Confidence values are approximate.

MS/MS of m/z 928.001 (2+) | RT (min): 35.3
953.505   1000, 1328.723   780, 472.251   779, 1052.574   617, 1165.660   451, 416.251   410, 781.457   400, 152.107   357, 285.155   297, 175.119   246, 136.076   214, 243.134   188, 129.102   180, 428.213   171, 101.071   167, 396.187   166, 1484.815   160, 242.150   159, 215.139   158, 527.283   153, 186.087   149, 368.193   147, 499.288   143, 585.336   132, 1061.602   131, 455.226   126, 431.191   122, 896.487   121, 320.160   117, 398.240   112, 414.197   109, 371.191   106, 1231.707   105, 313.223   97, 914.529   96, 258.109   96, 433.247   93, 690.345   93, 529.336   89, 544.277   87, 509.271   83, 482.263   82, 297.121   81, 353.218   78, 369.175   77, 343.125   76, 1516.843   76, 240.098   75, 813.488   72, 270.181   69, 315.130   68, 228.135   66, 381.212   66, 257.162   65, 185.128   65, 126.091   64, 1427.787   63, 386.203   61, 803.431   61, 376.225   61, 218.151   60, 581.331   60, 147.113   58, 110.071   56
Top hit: IEQGVYLVGDK[Crotonyl]LPAER
Probability: 0.99
Alternatives: none in contention
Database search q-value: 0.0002
Order not fixed by the main ion series: I1-E2, P13-E15
Fragment annotation: 953.505 = y8, 1328.723 = y11, 472.251 = y4, 1052.574 = y9, 1165.660 = y10, 781.457 = y6, 285.155 = int(QGV), 175.119 = y1, 136.076 = immonium Y, 243.134 = b2, 428.213 = b4, 101.071 = immonium Q, 1484.815 = y13, 215.139 = a2, 527.283 = b5, 186.087 = int(QG), 499.288 = a5, 585.336 = y5, 455.226 = y4-NH3, 896.487 = y7, 320.160 = int(GVY), 414.197 = int(EQGV), 371.191 = b3, 258.109 = int(EQ), 433.247 = int(GVYL), 690.345 = b6, 509.271 = b5-H2O, 482.263 = int(GDK[Crotonyl]L), 297.121 = int(EQG-H2O), 369.175 = int(GDK[Crotonyl]), 240.098 = int(EQ-H2O), 270.181 = int(LVG), 315.130 = int(EQG), 1427.787 = y12, 803.431 = b7, 376.225 = int(VYL)

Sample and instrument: Biological source: Escherichia coli. Sample conditions: material: whole-cell protein; genotype: wild type; extract: crotonyl-lysine peptide enrichment. Proteins were subjected to digestion with trypsin. How were the spectra acquired? On Q Exactive, using HCD.